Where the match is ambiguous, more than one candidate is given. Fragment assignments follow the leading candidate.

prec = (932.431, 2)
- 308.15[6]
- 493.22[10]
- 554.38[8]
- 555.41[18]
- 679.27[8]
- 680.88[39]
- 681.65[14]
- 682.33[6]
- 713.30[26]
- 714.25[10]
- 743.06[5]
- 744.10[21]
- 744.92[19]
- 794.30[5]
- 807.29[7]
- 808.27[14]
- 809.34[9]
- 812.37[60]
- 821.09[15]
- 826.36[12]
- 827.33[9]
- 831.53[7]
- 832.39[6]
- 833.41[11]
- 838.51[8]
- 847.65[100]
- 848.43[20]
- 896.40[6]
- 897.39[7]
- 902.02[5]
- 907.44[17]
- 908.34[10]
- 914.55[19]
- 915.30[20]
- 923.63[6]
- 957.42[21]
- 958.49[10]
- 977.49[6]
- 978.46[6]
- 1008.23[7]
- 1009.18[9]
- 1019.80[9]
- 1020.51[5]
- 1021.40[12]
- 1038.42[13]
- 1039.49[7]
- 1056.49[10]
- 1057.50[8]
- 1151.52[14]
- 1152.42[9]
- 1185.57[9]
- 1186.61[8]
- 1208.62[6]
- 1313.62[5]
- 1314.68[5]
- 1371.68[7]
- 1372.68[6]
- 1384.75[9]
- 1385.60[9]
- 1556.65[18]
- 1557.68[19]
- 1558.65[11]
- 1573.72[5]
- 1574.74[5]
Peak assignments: 493.22 -> y5 | 713.30 -> y7 +GY | 826.36 -> y8 +L | 957.42 -> y9 +M | 1056.49 -> y10 +V | 1185.57 -> y11 +E | 1313.62 -> y12 +Q | 1384.75 -> y13 +A | 1556.65 -> y15 +GD | 847.65 -> y16++ +H | 897.39 -> y17++ +V | 308.15 -> b3 +AVH | 679.27 -> b7 | 808.27 -> b8 +E | 907.44 -> b9 +V | 1038.42 -> b10 +M | 1151.52 -> b11 +L | 1208.62 -> b12 +G | 1371.68 -> b13 +Y | 1573.72 -> b15 +SD | 838.51 -> y16-H2O++ | 1020.51 -> b10-H2O | 1021.40 -> b10-NH3 | 923.63 -> parent-H2O++ | 714.25 -> y7 iso1 | 908.34 -> b9 iso1 | 958.49 -> y9 iso1 | 1057.50 -> y10 iso1 | 1152.42 -> b11 iso1 | 1186.61 -> y11 iso1 | 1314.68 -> y12 iso1 | 1372.68 -> b13 iso1 | 1385.60 -> y13 iso1 | 1557.68 -> y15 iso1 | 1574.74 -> b15 iso1
Candidate peptides:
1. AVHGDAQEVMLGYSDSGK: 99%
Modified residues: none
Calculated monoisotopic mass: 1862.8469 Da
Backbone bonds with an ion: 13 of 17
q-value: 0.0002
Measured neutral mass: 1862.847 Da

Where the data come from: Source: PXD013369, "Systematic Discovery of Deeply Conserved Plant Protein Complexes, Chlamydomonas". Sampled organism(s): Chlamydomonas reinhardtii. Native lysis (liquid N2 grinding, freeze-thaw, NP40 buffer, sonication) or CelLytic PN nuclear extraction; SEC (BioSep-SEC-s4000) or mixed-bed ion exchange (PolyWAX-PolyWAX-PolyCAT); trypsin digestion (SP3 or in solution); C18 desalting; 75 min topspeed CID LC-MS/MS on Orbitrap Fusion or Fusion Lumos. Sample conditions: run type: fraction series; strain: UTEX 2337 (cell wall-less); material: whole cells; extract: nuclear extract (CelLytic PN kit); method: size exclusion fractionation (BioSep-SEC-s4000), Orbitrap Fusion; fraction: 14. Proteins were subjected to digestion with trypsin. Low-resolution MS/MS; allow 0.5 m/z on fragment masses.